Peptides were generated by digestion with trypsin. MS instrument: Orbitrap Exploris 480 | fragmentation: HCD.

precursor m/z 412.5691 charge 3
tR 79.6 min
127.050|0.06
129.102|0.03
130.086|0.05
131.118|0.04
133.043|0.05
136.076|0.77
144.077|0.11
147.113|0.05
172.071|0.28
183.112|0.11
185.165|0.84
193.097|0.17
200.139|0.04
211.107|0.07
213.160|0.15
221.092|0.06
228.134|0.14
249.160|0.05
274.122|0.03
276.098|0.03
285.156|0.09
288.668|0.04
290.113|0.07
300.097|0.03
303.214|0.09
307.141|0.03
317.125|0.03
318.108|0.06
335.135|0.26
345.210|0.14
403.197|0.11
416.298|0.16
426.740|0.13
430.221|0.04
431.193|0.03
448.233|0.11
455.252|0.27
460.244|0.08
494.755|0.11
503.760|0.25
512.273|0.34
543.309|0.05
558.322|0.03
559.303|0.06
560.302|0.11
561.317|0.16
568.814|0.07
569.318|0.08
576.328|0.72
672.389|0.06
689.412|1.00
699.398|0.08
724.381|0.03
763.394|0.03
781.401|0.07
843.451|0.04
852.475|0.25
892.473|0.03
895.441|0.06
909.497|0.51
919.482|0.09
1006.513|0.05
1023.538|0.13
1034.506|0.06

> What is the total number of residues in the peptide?
10 amino acid residues.

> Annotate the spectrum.
129.102  y1-H2O
130.086  y1-NH3
133.043  Imm-C(cam)
136.076  Imm-Y
144.077  NG-CO internal
147.113  y1
172.071  NG internal
185.165  a2
193.097  GY-CO internal
200.139  y3-NH3++
213.160  b2
221.092  GY internal
228.134  LN internal
274.122  LC(+57.02) internal
285.156  LNG internal
288.668  y4++
303.214  y2
335.135  NGY internal
345.210  y5++
416.298  y3
426.740  y6++
430.221  C(+57.02)LR internal
455.252  y7++
503.760  y8-NH3++
512.273  y8++
543.309  LC(+57.02)LR internal
559.303  y4-NH3
560.302  y9-NH3++
568.814  y9++
569.318  y9++ 13C
576.328  y4
672.389  y5-NH3
689.412  y5
852.475  y6
892.473  y7-NH3
909.497  y7
1006.513  y8-NH3
1023.538  y8

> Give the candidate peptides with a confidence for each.
VLNGYLC(+57.02)LRK
Chance of being right: 0.99

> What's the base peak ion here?
The signal at m/z 689.412 corresponds to y5, namely the last 5 residues (LCLRK), charge 1+.

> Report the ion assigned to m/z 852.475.
The signal at m/z 852.475 corresponds to y6, namely the last 6 residues (YLCLRK), charge 1+.

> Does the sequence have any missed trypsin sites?
1 skipped, after R9.